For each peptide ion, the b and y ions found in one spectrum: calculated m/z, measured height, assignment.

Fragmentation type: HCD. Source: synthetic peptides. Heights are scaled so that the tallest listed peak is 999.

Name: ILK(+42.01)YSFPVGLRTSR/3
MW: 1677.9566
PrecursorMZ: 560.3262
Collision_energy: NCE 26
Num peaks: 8
227.175 80 b2
397.281 160 b3
443.267 50 y8^2+
516.801 70 y9^2+
560.317 639 y10^2+
641.849 999 y11^2+
726.902 939 y12^2+
783.444 150 y13^2+

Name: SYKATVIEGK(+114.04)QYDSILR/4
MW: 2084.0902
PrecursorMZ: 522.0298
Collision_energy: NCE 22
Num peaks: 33
175.119 60 y1
244.663 20 y4^2+
251.103 30 b2
288.203 130 y2
302.177 20 y5^2+
325.679 40 b6^2+
379.198 20 b3
382.221 60 b7^2+
383.708 30 y6^2+
401.287 80 y3
441.561 30 y10^3+
446.742 80 b8^2+
447.738 30 y7^2+
450.235 30 b4
479.256 230 y11^3+
488.319 320 y4
533.267 70 b13^3+
551.282 150 b5
568.807 80 y8^2+
596.322 60 b10^2+
597.317 659 y9^2+
603.346 210 y5
612.339 70 y15^3+
650.351 999 b6
660.351 100 b11^2+
661.839 739 y10^2+
718.381 360 y11^2+
741.883 30 b12^2+
763.435 170 b7
766.409 170 y6
799.396 30 b13^2+
842.912 30 b14^2+
894.468 110 y7

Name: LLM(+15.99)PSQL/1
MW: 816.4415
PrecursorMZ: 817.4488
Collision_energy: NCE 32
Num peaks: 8
227.175 220 b2
260.160 180 y2
347.193 140 y3
374.211 310 b3
444.245 999 y4
558.296 20 b5
591.281 130 y5
686.354 20 b6

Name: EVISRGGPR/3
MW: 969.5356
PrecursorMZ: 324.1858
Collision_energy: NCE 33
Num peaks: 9
175.119 130 y1
271.662 60 y5^2+
272.172 40 y2
315.178 999 y6^2+
329.193 40 y3
371.720 839 y7^2+
386.215 320 y4
421.254 50 y8^2+
585.336 10 b5

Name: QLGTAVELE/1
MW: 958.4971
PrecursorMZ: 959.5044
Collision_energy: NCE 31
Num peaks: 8
148.060 461 y1
242.150 999 b2
261.145 461 y2
299.171 730 b3
400.219 653 b4
471.256 922 b5
570.325 423 b6
699.367 730 b7

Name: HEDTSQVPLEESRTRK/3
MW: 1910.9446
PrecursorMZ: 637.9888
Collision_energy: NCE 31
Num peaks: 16
147.113 20 y1
267.109 480 b2
324.201 100 y5^2+
382.136 110 b3
388.722 30 y6^2+
483.183 30 b4
558.312 140 y9^2+
607.846 30 y10^2+
671.875 60 y11^2+
698.274 50 b6
715.392 160 y12^2+
765.915 390 y13^2+
797.342 90 b7
823.429 949 y14^2+
887.950 999 y15^2+
1115.617 20 y9

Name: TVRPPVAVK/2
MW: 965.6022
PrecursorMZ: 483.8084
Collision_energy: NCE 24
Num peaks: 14
147.113 709 y1
201.123 70 b2
246.181 240 y2
317.218 120 y3
325.703 20 b6^2+
357.224 170 b3
361.221 230 b7^2+
383.750 30 y7^2+
410.756 140 b8^2+
610.392 200 y6
650.398 220 b6
721.436 939 b7
766.493 60 y7
820.504 999 b8

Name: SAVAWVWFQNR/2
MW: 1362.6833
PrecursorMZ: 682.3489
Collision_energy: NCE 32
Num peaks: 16
159.076 210 b2
175.119 80 y1
258.145 490 b3
289.162 60 y2
329.182 270 b4
417.220 110 y3
515.261 120 b5
518.262 10 y7^2+
564.289 310 y4
614.330 60 b6
750.368 999 y5
800.409 10 b7
849.437 749 y6
1035.516 589 y7
1106.553 400 y8
1205.621 40 y9

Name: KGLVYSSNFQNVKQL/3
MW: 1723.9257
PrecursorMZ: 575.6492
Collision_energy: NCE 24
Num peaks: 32
132.102 460 y1
186.124 50 b2
260.160 230 y2
299.208 50 b3
301.187 30 y5^2+
324.689 20 b6^2+
365.216 60 y6^2+
388.255 549 y3
398.276 450 b4
425.227 50 b8^2+
438.751 120 y7^2+
487.324 190 y4
495.772 30 y8^2+
498.761 260 b9^2+
561.340 370 b5
562.790 90 b10^2+
601.367 759 y5
619.812 220 b11^2+
648.372 190 b6
669.346 200 b12^2+
729.425 340 y6
733.394 110 b13^2+
735.404 210 b7
797.423 559 b14^2+
798.923 180 y14^2+
849.446 999 b8
876.494 110 y7
996.515 260 b9
1124.573 60 b10
1238.616 60 b11
1337.685 90 b12
1465.780 30 b13

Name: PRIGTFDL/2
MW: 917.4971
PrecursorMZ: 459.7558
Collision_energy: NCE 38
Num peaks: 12
132.102 999 y1
212.637 30 b4^2+
247.129 440 y2
254.161 799 b2
263.161 70 b5^2+
367.245 60 b3
394.208 50 b7^2+
424.267 260 b4
525.314 969 b5
672.383 330 b6
787.410 879 b7
821.452 40 y7

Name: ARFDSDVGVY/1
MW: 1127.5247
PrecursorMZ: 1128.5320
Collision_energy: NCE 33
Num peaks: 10
182.081 10 y1
228.146 90 b2
375.214 20 b3
490.241 539 b4
577.273 50 b5
692.300 999 b6
791.368 60 b7
848.390 80 b8
947.458 120 b9
1057.495 20 y9

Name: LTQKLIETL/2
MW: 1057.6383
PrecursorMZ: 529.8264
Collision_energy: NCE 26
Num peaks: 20
132.102 529 y1
215.139 629 b2
233.150 999 y2
343.198 30 b3
349.234 10 b6^2+
362.192 150 y3
413.755 180 b7^2+
422.761 70 y7^2+
464.279 290 b8^2+
471.293 100 b4
473.284 160 y8^2+
475.276 40 y4
584.377 300 b5
588.360 30 y5
697.461 420 b6
716.455 200 y6
826.503 799 b7
844.514 529 y7
927.551 360 b8
945.562 270 y8

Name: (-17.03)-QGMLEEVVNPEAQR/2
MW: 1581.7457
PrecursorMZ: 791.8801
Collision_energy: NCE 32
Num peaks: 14
175.119 180 y1
300.101 210 b3
303.178 90 y2
374.215 190 y3
413.185 519 b4
542.228 549 b5
600.310 999 y5
671.271 430 b6
714.353 959 y6
770.339 110 b7
813.421 899 y7
912.490 450 y8
1041.532 470 y9
1170.575 160 y10